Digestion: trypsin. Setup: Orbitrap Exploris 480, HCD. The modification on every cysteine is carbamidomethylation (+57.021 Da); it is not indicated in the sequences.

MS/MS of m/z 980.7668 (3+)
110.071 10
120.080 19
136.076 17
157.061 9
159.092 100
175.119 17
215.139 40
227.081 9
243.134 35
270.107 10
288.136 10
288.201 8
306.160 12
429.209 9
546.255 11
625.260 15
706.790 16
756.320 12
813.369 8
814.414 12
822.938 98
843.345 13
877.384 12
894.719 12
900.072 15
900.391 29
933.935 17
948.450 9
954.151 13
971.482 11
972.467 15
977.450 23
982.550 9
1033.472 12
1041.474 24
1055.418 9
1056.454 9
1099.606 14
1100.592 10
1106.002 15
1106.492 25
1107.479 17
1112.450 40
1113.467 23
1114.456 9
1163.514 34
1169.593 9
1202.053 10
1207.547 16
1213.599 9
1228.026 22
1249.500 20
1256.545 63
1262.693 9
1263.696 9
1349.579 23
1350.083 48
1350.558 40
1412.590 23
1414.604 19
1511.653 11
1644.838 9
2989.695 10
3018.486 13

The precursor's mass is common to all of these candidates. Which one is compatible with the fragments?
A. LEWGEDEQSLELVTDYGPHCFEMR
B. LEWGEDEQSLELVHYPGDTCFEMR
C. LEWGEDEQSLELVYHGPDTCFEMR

Answer: C
The matched b and y ions number 17 for A, 19 for B and 22 for C.

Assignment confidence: 0.99
What each peak is: 175.119 (y1); 306.160 (y2); 843.345 (y6); 1055.418 (y8); 1112.450 (y9); 1249.500 (y10); 625.260 (y10++); 1412.590 (y11); 706.790 (y11++); 1511.653 (y12); 756.320 (y12++); 877.384 (y14++); 933.935 (y15++); 977.450 (y16++); 1041.474 (y17++); 1106.002 (y18++); 1163.514 (y19++); 1228.026 (y20++); 1256.545 (y21++); 1349.579 (y22++); 243.134 (b2); 429.209 (b3); 215.139 (a2); 270.107 (internal GPD); 110.071 (imm. H); 120.080 (imm. F); 136.076 (imm. Y); 159.092 (imm. W); 1350.083 (y22++ M+1)